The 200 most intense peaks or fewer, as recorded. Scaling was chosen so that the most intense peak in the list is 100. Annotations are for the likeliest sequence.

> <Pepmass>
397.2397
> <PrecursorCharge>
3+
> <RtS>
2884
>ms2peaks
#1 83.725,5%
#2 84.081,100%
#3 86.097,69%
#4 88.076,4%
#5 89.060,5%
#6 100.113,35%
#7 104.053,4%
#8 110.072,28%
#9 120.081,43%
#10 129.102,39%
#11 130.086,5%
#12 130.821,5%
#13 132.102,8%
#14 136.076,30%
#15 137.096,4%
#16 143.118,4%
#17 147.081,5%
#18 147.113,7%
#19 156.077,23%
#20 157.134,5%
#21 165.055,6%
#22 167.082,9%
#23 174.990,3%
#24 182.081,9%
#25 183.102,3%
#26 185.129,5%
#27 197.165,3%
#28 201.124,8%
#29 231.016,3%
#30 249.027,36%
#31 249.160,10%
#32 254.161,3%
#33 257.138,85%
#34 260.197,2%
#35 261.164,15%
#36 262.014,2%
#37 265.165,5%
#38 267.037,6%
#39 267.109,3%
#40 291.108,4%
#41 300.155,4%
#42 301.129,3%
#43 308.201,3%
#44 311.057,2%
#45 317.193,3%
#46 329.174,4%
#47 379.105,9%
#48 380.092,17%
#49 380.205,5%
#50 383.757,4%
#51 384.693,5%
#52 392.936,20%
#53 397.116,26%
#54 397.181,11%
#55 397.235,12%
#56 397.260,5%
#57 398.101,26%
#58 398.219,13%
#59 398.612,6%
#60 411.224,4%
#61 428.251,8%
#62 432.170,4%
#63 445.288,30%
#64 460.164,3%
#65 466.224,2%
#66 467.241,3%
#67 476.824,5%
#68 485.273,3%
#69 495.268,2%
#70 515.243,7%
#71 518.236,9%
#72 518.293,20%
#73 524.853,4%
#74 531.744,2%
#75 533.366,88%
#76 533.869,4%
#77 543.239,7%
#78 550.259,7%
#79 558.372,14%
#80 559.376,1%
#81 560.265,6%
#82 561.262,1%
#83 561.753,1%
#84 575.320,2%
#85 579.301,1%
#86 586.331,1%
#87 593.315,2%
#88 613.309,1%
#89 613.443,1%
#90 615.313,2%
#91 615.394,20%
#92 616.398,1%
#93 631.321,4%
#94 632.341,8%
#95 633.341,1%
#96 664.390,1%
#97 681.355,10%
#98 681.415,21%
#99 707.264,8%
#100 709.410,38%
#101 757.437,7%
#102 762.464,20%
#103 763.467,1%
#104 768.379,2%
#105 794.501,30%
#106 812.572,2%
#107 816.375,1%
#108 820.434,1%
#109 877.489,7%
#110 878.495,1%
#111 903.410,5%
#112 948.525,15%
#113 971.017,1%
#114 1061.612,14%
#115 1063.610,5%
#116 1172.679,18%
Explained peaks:
ion	m/z
y1	147.113
y4	445.288
y5	558.372
y6	615.394
y6^2	308.201
y7	762.464
y8	877.489
y9	948.525
y10	1061.612
b4	428.251
b5	575.320
b6	632.341
y1-18	129.102
y1-17	130.086
y2-17	201.124
b4-17	411.224
b6-17	615.313
int(LAD)	300.155
Imm-K-17	84.081
Imm-L/I	86.097
Imm-F	120.081
y5+i	559.376
y6+i	616.398
b6+i	633.341
y7+i	763.467
y8+i	878.495
Best hit: KLADFGLARAK
Estimated confidence: 99%
Chemical formula: C54H92N16O14; Calculated mass: 1188.6979 Da; Bonds covered: 8 of 10; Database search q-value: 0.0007; Residues whose order the peaks leave open: A8-A10

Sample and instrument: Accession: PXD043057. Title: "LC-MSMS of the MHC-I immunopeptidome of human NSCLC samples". Species of origin: Homo sapiens. Sample details: material: lung tumor tissue; clinical group: non-small cell lung carcinoma; extract: MHC class I immunoprecipitation (W6/32), eluted peptides. Digestion: none; peptides measured without protease treatment. The mass spectrometer used for acquisition was orbitrap.